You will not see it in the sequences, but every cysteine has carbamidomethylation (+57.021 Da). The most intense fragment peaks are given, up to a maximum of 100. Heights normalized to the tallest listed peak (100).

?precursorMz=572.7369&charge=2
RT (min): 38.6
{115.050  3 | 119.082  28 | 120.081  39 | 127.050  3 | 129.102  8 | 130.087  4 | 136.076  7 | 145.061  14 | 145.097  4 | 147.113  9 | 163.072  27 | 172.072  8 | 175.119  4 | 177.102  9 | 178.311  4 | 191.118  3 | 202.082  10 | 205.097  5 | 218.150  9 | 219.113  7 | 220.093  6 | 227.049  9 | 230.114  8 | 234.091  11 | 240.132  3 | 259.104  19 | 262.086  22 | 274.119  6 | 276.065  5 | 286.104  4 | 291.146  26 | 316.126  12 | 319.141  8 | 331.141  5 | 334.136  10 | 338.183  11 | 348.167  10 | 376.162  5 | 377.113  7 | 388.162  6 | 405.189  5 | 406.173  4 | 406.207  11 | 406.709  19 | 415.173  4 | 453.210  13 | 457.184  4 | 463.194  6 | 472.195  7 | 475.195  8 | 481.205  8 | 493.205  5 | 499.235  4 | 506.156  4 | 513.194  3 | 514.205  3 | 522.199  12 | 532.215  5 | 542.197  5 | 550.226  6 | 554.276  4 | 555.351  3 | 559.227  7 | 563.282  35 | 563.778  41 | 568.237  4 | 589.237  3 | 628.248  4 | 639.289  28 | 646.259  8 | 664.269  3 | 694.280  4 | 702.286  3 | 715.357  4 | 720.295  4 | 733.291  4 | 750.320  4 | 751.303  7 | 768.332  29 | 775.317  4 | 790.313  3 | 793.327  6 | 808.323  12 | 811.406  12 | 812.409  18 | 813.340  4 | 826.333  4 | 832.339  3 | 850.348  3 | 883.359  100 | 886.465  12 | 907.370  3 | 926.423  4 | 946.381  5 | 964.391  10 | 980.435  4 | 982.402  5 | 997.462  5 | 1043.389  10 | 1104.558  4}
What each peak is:
ion	m/z
immonium F	120.08
y2	163.07
a4	291.15
y4-H2O	259.10
y2-H2O	145.06
y11-H2O	808.32
y5-H2O	316.13
b13-H2O	964.39
y5	334.14
a5	348.17
y3-H2O	202.08
b4	319.14
b3	172.07
b9-H2O	646.26
y6	481.21
y10-H2O	751.30
b7-H2O	472.20
b8-H2O	559.23
y6-H2O	463.19
b10-H2O	793.33
y3	220.09
y7-H2O	550.23
b5	376.16
b13	982.40
y7	568.24
y11	826.33
y9-H2O	694.28
b6-H2O	415.17
b11-H2O	850.35
b12-H2O	907.37
b9	664.27
b2	115.05
Peptide matches:
1. GGGFGGGSSFGGGSG	high, 99%
Modifications: none
Formula: C47H65N15O19
Calculated monoisotopic mass: 1143.4581 Da
Cleavages seen: 9 of 14
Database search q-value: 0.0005
Source protein: Keratin, type II cytoskeletal 2 epidermal (KRT2, P35908)
Protein's organism: Homo sapiens
Neutral mass: 1143.459 Da
Cleavage: one end was not made by the enzyme
Residues whose order the peaks leave open: G6-S8, S14-G15

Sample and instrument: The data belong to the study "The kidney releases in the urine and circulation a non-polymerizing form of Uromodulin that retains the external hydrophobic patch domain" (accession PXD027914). Organism: Homo sapiens. Experimental condition: method: Orbitrap Fusion Lumos, trypsin digest, EThcD. enzyme=trypsin. Method used for fragmentation: HCD.